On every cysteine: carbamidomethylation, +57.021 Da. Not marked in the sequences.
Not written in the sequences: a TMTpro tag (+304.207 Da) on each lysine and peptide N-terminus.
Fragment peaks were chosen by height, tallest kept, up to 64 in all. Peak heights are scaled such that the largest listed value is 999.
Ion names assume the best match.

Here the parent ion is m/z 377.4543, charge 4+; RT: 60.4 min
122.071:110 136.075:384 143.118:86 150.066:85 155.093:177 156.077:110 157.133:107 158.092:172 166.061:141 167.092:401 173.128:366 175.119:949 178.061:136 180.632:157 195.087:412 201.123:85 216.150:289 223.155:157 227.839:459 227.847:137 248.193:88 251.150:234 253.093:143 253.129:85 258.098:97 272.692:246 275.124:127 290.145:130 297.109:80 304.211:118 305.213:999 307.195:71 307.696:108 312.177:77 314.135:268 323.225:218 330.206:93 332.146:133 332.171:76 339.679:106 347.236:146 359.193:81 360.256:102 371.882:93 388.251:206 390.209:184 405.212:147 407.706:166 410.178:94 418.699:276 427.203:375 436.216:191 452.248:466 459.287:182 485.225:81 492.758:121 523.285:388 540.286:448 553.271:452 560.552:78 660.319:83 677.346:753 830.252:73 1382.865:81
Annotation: 175.119: y1 +R, 290.145: y2 +D, 427.203: y3 +H, 540.286: y4 +I, 677.346: y5 +H, 407.706: y6++ +H, 436.216: y7++ +G, 492.758: y8++ +I, 452.248: b1 +M(+15.99), 523.285: b2 +A, 158.092: y1-NH3, 410.178: y3-NH3, 660.319: y5-NH3, 459.287: b2-CH4SO, 332.146: internal-GHH, 305.213: cleaved tag
Interpretation: M(+15.99)AIGHHIHDR
Estimated probability: 99%
Error: +2.3 ppm | Intensity explained: 41% | Bond coverage: 9 of 9 | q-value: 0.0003 | Protein: Myeloid leukemia factor 1 (MLF1, P58340) | Position in protein: 154-163 | Residues whose order the peaks leave open: none

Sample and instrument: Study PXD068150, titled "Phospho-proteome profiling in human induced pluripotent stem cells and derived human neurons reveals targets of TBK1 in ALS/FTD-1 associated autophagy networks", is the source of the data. The origin of the sample is Homo sapiens. Protein cleavage by trypsin. How were the ions fragmented? By HCD.